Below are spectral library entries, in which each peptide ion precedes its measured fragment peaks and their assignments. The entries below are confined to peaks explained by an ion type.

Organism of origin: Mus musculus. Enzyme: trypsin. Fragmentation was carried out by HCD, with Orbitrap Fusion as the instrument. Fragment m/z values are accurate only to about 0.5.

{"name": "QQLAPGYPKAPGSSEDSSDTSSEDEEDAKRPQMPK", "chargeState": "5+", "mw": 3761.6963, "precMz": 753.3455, "peak_list": [[129.19, 12, "b2 2+ or y1-H2O"], [136.04, 30, "imm. Y"], [226.14, 11, "y2-H2O"], [240.15, 19, "b2-NH3"], [244.10, 18, "y2"], [257.05, 12, "b2"], [352.24, 7, "b3-H2O"], [353.14, 48, "b3-NH3"], [354.24, 8, "b3-NH3 13C"], [370.13, 9, "b3"], [423.22, 19, "b4-H2O"], [424.18, 22, "b4-NH3"], [425.10, 6, "b4-NH3 13C"], [441.22, 16, "b4"], [478.27, 6, "y8 2+"], [538.26, 10, "b5"], [577.25, 10, "b6-H2O"], [595.41, 21, "b6"], [596.30, 10, "b6 13C"], [600.33, 15, "y5"], [740.44, 23, "b7-H2O"], [758.35, 15, "b7"], [786.97, 26, "y13 2+"], [830.44, 60, "y14 2+"], [874.04, 100, "y15 2+"], [924.51, 73, "y16 2+"], [982.08, 66, "y17 2+"], [1025.59, 49, "y18 2+"], [1069.18, 27, "y19 2+"], [1108.43, 7, "y31 3+"], [1126.66, 19, "y20 2+"]]}
Match probability: 99%

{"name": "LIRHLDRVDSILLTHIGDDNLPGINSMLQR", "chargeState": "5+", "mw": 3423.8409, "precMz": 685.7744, "peak_list": [[303.12, 3, "y2"], [383.21, 4, "b3"], [416.19, 6, "y3"], [508.29, 26, "y9 2+"], [547.27, 7, "y4"], [634.24, 14, "y5"], [728.56, 20, "b19 3+"], [748.28, 35, "y6"], [749.33, 13, "y6 13C"], [766.68, 100, "b20 3+"], [804.07, 25, "b21 3+"], [823.60, 10, "b14 2+"], [855.36, 11, "b23 3+"], [891.90, 8, "b15 2+"], [918.47, 10, "y8"], [948.71, 9, "b16 2+"], [998.47, 8, "y9-NH3"], [1015.49, 21, "y9"], [1016.48, 8, "y9 13C"], [1034.62, 3, "b18 2+"], [1149.27, 4, "b20 2+"]]}
Match probability: 99%

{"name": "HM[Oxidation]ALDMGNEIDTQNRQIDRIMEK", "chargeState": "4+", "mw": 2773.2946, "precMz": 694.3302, "peak_list": [[129.03, 22, "y1-H2O"], [147.16, 11, "y1"], [258.07, 8, "y2-H2O"], [285.14, 11, "b2"], [338.73, 8, "y5 2+"], [356.20, 6, "b3"], [469.20, 5, "b4"], [520.18, 10, "y4"], [584.23, 38, "b5"], [585.19, 11, "b5 13C"], [690.16, 49, "precursor-H2O 4+"], [715.21, 12, "b6"], [766.57, 31, "y12 2+"], [772.21, 20, "b7"], [773.17, 12, "b7 13C"], [824.00, 100, "y13 2+"], [880.47, 67, "y14 2+"], [927.09, 8, "b16-H2O 2+"], [944.99, 28, "y15 2+"], [1015.35, 14, "b9"], [1016.34, 10, "b9 13C"], [1030.44, 29, "y17 2+"], [1153.56, 6, "y19 2+"]]}
Match probability: 98%

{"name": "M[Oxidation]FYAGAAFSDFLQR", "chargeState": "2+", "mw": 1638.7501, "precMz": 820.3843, "peak_list": [[136.02, 100, "imm. Y"], [175.05, 66, "y1"], [267.17, 47, "a2"], [295.06, 53, "b2"], [416.04, 29, "y3"], [458.13, 76, "b3"], [563.36, 34, "y4"], [912.41, 45, "y7"], [983.49, 63, "y8"], [1111.48, 93, "y10"], [1112.47, 34, "y10 13C"], [1182.48, 77, "y11"], [1345.61, 38, "y12"]]}
Match probability: 99%